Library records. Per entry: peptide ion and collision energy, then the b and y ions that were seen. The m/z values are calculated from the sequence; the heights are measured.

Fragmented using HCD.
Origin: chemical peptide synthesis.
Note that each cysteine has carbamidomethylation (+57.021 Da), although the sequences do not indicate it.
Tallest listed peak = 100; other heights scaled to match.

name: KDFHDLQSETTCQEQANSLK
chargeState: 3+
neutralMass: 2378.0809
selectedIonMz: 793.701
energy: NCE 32
data:
  147.113: 35.0  # y1
  244.129: 19.0  # b2
  260.197: 20.0  # y2
  322.145: 9.0  # b5^2
  347.229: 30.0  # y3
  391.198: 8.0  # b3
  442.717: 20.0  # b7^2
  461.272: 45.0  # y4
  486.233: 24.0  # b8^2
  528.257: 37.0  # b4
  532.309: 64.0  # y5
  539.253: 22.0  # y9^2
  550.754: 30.0  # b9^2
  601.278: 20.0  # b10^2
  643.283: 50.0  # b5
  651.802: 13.0  # b11^2
  660.367: 44.0  # y6
  731.817: 8.0  # b12^2
  756.367: 41.0  # b6
  789.410: 100.0  # y7
  795.846: 14.0  # b13^2
  860.368: 9.0  # b14^2
  884.426: 49.0  # b7
  917.469: 65.0  # y8
  924.397: 5.0  # b15^2
  971.458: 16.0  # b8
  1060.453: 17.0  # b18^2
  1077.499: 76.0  # y9
  1100.501: 34.0  # b9
  1178.547: 42.0  # y10
  1201.548: 13.0  # b10
  1279.595: 27.0  # y11
  1302.596: 13.0  # b11
  1408.637: 5.0  # y12
  1462.627: 6.0  # b12
  1495.669: 8.0  # y13

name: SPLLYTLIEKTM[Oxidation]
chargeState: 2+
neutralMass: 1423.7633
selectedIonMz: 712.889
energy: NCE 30
data:
  166.053: 6.0  # y1
  185.092: 27.0  # b2
  267.101: 15.0  # y2
  298.176: 100.0  # b3
  395.196: 30.0  # y3
  411.260: 51.0  # b4
  524.238: 35.0  # y4
  574.324: 15.0  # b5
  637.323: 33.0  # y5
  669.373: 7.0  # y11^2
  675.371: 6.0  # b6
  750.407: 26.0  # y6
  788.455: 5.0  # b7
  851.454: 51.0  # y7
  901.539: 2.0  # b8
  1014.518: 62.0  # y8
  1127.602: 20.0  # y9
  1240.686: 7.0  # y10

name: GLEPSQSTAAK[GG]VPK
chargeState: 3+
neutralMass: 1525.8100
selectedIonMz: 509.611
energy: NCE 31
data:
  147.113: 16.0  # y1
  171.113: 64.0  # b2
  244.166: 75.0  # y2
  300.155: 11.0  # b3
  343.234: 15.0  # y3
  364.227: 4.0  # y6^2
  565.812: 5.0  # y10^2
  585.372: 16.0  # y4
  614.338: 100.0  # y11^2
  656.409: 31.0  # y5
  678.859: 4.0  # y12^2
  727.446: 32.0  # y6
  828.494: 19.0  # y7
  915.526: 33.0  # y8
  1043.584: 7.0  # y9
  1130.616: 11.0  # y10

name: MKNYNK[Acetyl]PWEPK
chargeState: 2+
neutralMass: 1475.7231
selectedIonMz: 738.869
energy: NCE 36
data:
  147.113: 36.0  # y1
  244.166: 100.0  # y2
  260.143: 16.0  # b2
  373.208: 6.0  # y3
  374.186: 20.0  # b3
  559.287: 6.0  # y4
  656.340: 77.0  # y5
  673.349: 5.0  # y10^2
  821.397: 18.0  # b6
  826.446: 18.0  # y6
  940.489: 6.0  # y7
  1103.552: 16.0  # y8
  1217.595: 24.0  # y9

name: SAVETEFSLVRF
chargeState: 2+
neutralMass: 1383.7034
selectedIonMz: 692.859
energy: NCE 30
data:
  159.076: 46.0  # b2
  166.086: 9.0  # y1
  258.145: 44.0  # b3
  322.187: 37.0  # y2
  387.187: 14.0  # b4
  421.256: 18.0  # y3
  488.235: 8.0  # b5
  534.340: 16.0  # y4
  617.278: 4.0  # b6
  621.372: 42.0  # y5
  768.440: 82.0  # y6
  897.483: 53.0  # y7
  998.531: 100.0  # y8
  1127.573: 90.0  # y9
  1219.632: 4.0  # b11
  1226.642: 16.0  # y10